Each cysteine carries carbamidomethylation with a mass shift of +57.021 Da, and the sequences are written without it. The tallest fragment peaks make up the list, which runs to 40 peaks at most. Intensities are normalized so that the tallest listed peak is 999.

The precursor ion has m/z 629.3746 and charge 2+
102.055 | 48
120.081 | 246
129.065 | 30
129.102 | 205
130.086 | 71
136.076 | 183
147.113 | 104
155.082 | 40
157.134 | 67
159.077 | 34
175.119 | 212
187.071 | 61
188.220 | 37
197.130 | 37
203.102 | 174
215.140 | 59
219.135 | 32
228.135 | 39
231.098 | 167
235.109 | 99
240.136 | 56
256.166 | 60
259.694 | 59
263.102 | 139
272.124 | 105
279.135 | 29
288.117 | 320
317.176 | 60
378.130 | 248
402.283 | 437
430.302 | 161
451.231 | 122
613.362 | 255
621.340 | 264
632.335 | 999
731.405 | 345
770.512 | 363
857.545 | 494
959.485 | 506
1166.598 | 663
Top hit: TEGLSGVALALVK - 99%
Elemental formula: C56H100N14O18; Monoisotopic mass: 1256.7340 Da; Explained intensity: 29%; Bond coverage: 6 of 12; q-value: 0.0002; Protein: CBM20 domain-containing protein (CHLRE_17g719900v5, A0A2K3CQ83); Protein's organism: Chlamydomonas reinhardtii; Observed mass: 1256.735 Da; Stretches of unproven order: T1-E2, G6-L9, A10-V12
Assigned peaks:
imm(E): 102.055
y_1-H2O: 129.102
y_1-NH3: 130.086
y_1: 147.113
a_2: 203.102
int GVA: 228.135
b_2: 231.098
int ALA: 256.166
b_3: 288.117
y_4: 430.302
y_8: 770.512
y_9: 857.545

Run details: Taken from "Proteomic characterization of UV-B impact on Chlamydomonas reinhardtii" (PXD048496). The origin of the sample is Chlamydomonas reinhardtii. Recorded for this sample: material: cells, membrane-enriched pellet; treatment: control (UV-B blocked); time: 16 h; medium: High Salt Medium. Enzymatic digestion was performed using trypsin. Data were collected on Q Exactive HF.